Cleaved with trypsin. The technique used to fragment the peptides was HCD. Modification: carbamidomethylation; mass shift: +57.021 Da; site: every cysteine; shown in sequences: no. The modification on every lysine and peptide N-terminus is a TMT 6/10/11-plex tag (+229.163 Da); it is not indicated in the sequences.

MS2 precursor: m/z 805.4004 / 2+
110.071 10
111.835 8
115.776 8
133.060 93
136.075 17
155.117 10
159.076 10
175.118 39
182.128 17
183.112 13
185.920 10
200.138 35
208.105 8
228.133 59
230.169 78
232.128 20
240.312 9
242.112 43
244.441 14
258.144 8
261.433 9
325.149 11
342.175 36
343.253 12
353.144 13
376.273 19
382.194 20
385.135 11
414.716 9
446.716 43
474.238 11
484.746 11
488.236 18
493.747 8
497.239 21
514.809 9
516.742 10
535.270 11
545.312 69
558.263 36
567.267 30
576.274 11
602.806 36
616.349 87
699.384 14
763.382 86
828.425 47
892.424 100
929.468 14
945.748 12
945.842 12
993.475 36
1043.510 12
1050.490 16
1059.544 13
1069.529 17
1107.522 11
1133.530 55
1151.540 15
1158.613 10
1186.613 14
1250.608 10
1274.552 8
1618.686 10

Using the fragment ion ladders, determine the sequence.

The precursor ion (m/z 805.4004, charge 2+) has a neutral mass of 1608.786 Da.

b series, N-terminal residue first, counted from a proton (1.007):
b1 343.253: +342.246 = L/I with the terminal +229.16
b3 545.312: +202.059 = a gap consistent with A + M, or D + S
b4 616.349: +71.037 = A
b5 763.382: +147.033 = M(+15.99)
b6 892.424: +129.042 = E
b7 993.475: +101.051 = T
b8 1050.490: +57.015 = G
b9 1151.540: +101.050 = T
b10 1250.608: +99.068 = V
Last b ion to MH+ minus water: 341.17 = an unresolved gap

That gives L(202.059 Da)AM(ox)ETGTV(341.17 Da); these steps do not settle the rest. Any L could be I.

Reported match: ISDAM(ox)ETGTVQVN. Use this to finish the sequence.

SD accounts for the 202.059 gap (calc. 202.059).
QVN accounts for the 341.17 gap (calc. 341.170).
The whole peptide comes to 1608.787 Da, against 1608.786 measured.

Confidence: 99%
What each peak is: 133.060 -> y(1), 230.169 -> whole tag, 232.128 -> y(2), 258.144 -> int. GTV, 342.175 -> y(3)-H2O, 343.253 -> b(1), 545.312 -> b(3), 616.349 -> b(4), 699.384 -> b(5)-CH4SO, 763.382 -> b(5), 828.425 -> b(6)-CH4SO, 892.424 -> b(6), 929.468 -> b(7)-CH4SO, 993.475 -> b(7), 1050.490 -> b(8), 1133.530 -> b(9)-H2O, 1151.540 -> b(9), 1186.613 -> b(10)-CH4SO, 1250.608 -> b(10)